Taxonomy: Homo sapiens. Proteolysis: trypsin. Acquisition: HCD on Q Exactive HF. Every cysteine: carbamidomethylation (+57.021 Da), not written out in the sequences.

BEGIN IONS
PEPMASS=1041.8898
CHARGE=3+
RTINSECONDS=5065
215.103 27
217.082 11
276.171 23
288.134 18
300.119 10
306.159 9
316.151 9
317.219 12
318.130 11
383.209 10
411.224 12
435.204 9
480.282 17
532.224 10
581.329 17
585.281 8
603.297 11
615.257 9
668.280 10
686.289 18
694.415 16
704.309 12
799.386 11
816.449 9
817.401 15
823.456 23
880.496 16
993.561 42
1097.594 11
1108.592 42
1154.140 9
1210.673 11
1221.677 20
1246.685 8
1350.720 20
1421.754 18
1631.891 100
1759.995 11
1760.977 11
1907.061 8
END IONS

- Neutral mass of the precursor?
  It is 3122.648 Da, since (m/z − 1.00728) × 3 gives that value.

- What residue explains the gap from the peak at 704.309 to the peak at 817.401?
  The residue matching the gap of 113.092 is leucine or isoleucine (L/I), residue mass 113.084.

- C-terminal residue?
  That is lysine (K).

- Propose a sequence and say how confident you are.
  1) DVTDTTALITWFKPLAEIDGIELTYGIK (prob. 0.99)

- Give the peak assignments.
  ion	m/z
y3	317.219
y4	480.282
y5	581.329
y6	694.415
y7	823.456
y9	993.561
y10	1108.592
y11	1221.677
y12	1350.720
y13	1421.754
y15	1631.891
y15^2	816.449
y16	1759.995
y16^2	880.496
y17	1907.061
y19^2	1097.594
y20^2	1154.140
y21^2	1210.673
b2	215.103
b3	316.151
b5	532.224
b7	704.309
b8	817.401
b6-H2O	615.257
b8-H2O	799.386
int. TD	217.082
int. FK	276.171
int. TW	288.134
int. TDT-H2O	300.119
int. TDT	318.130
int. PLAE	411.224
int. TWF	435.204

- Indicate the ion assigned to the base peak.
  The identity of the m/z 1631.891 peak is y15: the last 15 residues (PLAEIDGIELTYGIK), charge 1+.

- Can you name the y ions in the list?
  y3, y4, y5, y6, y7, y9, y10, y11, y12, y13, y15, y16, y17, y19, y20 and y21.

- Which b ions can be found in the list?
  b2, b3, b5, b7 and b8.